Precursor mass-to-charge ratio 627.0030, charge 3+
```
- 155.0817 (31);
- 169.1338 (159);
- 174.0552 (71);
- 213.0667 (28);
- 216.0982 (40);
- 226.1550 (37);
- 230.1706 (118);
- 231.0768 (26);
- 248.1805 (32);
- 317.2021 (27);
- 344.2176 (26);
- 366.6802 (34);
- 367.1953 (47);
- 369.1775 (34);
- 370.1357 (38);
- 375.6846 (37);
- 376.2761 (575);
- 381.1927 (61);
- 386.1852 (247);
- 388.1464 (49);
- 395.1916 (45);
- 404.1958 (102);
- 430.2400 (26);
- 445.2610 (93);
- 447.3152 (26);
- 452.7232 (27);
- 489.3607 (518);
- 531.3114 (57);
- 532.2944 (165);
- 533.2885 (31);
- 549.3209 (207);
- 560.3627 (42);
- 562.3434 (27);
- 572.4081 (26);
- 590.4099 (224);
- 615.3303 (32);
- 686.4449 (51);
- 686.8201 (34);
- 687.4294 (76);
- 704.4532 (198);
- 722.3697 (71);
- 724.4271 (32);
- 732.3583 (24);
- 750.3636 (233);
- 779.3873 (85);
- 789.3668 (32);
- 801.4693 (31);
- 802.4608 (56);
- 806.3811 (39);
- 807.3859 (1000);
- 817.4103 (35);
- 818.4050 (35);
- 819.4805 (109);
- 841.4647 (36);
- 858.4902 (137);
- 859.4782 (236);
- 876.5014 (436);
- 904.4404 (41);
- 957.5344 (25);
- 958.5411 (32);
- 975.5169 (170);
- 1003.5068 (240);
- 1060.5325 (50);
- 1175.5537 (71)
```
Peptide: [TMT6plex]-SQSW[Dioxidation]GPVGDNTLK[TMT6plex]
Match confidence: fairly high
Not ruled out: none in contention
Calculated mass: 1877.9889 Da; Precursor error: -0.9 ppm; Intensity explained: 76%; Backbone bonds with an ion: 12 of 12; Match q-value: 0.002; Observed mass: 1877.987 Da
Peak assignments: 376.2761 = y1 +K[TMT6plex], 489.3607 = y2 +L, 590.4099 = y3 +T, 704.4532 = y4 +N, 819.4805 = y5 +D, 876.5014 = y6 +G, 317.2021 = b1 +[TMT6plex]-S, 445.2610 = b2 +Q, 532.2944 = b3 +S, 750.3636 = b4 +W[Dioxidation], 807.3859 = b5 +G, 904.4404 = b6 +P, 1003.5068 = b7 +V, 1060.5325 = b8 +G, 1175.5537 = b9 +D, 686.4449 = y4-18, 687.4294 = y4-17, 344.2176 = y4-17^2+, 801.4693 = y5-18, 802.4608 = y5-17, 858.4902 = y6-18, 859.4782 = y6-17, 430.2400 = y6-17^2+, 958.5411 = y7-17, 732.3583 = b4-18, 722.3697 = a4, 779.3873 = a5, 975.5169 = a7, 155.0817 = internal GP, 216.0982 = internal QS, 369.1775 = internal PVGD, 388.1464 = internal GDNT, 230.1706 = whole tag

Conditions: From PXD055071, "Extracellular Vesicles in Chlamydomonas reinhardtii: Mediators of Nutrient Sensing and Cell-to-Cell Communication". Sample source (organism): Chlamydomonas reinhardtii. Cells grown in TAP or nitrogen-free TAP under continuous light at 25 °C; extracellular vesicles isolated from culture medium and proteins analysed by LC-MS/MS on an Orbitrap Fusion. The protease used was trypsin. The spectra come from Orbitrap Fusion, and fragmentation was by HCD.